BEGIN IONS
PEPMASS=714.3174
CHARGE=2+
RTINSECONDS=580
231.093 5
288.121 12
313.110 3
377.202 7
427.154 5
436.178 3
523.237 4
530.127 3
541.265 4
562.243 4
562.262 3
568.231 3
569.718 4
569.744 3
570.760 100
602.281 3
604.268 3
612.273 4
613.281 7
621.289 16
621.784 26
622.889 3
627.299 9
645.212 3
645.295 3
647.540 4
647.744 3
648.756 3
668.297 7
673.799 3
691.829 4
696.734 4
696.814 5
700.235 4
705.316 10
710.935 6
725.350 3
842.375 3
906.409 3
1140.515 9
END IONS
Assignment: GETPSNQSSYTEK 0.90
PTMs: none | Formula: C58H90N16O26 | Calculated monoisotopic mass: 1426.6212 Da | Share of listed intensity explained: 59% | Cleavages seen: 5 of 12 | Measured neutral mass: 1426.620 Da | Specificity: one end was not made by the enzyme | Order not shown by the fragments: G1-E2, P4-N6, Q7-S8, S9-Y10, T11-K13
Peak annotations:
570.76  y10^2
621.29  y11^2
288.12  b3
705.32  precursor-H2O^2
627.30  y5
1140.52  y10
377.20  y3
562.24  y10-NH3^2
523.24  y4-NH3
612.27  y11-H2O^2
568.23  b6-H2O
842.38  y7

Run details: Analysis was carried out on timsTOF Pro.